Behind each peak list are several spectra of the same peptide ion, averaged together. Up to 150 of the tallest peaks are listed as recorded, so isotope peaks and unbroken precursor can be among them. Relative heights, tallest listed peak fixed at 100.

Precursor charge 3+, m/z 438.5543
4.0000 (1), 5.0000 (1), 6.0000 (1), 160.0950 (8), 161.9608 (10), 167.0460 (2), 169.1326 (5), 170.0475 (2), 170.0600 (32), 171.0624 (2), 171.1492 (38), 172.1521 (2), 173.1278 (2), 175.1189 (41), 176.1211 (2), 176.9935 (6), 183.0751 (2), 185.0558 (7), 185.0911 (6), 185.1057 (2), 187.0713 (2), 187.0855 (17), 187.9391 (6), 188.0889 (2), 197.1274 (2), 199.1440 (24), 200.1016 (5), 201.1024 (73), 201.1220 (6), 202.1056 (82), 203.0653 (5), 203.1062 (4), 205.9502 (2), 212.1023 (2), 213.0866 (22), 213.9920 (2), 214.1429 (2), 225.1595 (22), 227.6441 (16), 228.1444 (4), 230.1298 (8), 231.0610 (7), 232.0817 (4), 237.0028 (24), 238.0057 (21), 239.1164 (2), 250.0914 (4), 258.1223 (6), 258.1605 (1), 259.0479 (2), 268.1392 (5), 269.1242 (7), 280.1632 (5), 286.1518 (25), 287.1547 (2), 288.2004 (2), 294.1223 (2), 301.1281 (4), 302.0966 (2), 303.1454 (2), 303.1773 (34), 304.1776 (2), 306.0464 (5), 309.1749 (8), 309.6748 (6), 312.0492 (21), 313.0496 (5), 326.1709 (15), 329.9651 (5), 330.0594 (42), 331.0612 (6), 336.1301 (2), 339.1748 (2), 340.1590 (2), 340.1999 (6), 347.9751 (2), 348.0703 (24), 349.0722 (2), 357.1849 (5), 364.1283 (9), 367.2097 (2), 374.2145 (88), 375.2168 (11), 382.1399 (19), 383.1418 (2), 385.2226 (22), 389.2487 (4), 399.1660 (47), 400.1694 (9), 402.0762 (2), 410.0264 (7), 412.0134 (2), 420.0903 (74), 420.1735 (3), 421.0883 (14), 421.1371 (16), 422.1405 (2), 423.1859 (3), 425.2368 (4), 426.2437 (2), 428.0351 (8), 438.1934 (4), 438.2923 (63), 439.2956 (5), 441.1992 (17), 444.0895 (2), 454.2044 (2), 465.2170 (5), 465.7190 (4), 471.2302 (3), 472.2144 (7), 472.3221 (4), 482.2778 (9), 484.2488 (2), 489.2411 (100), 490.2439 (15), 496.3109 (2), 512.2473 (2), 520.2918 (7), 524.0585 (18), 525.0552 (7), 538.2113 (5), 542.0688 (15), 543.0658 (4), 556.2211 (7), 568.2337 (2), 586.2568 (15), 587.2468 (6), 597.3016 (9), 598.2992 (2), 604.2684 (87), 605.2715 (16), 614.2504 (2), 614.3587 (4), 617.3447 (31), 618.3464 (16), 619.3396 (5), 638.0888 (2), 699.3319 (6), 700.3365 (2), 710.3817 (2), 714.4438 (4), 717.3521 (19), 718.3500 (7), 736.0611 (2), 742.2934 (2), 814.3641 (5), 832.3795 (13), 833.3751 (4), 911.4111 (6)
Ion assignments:
ion	m/z
y4	489.24
y3	374.21
y5	604.27
internal WPD	399.17
y1	175.12
a2	171.15
y2	303.18
y2-NH3	286.15
b2	199.14
b3	385.22
y6	717.35
internal PDLD	441.20
y5 13C	605.27
y4 13C	490.24
internal PDL	326.17
y5-H2O	586.26
y7	832.38
y3 13C	375.22
b4	482.28
b5	597.30
internal WPD 13C	400.17
y4-NH3	472.21
internal PDLDD	556.22
y6 13C	718.35
y5-NH3	587.25
y8^2+	465.22
y3-NH3	357.18
y7-H2O	814.36
y7 13C	833.38
y8^2+ 13C	465.72
y4-H2O	471.23
b5 13C	598.30
internal WPDL	512.25
y1 13C	176.12
y2 13C	304.18
a2 13C	172.15
internal DDA	302.10
y2-NH3 13C	287.15
y5-NH3^2+	294.12
b6	710.38
b3-H2O	367.21
Likeliest peptide: VVWPDLDDAQR (confidence 99%)
Modifications: none
Chemical formula: C58H88N16O19
Calculated monoisotopic mass: 1312.6412 Da
Protein: Peptidase B (pepB, P37095)
Protein positions: 87-97

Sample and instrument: Organism: Escherichia coli. Fragmentation = HCD.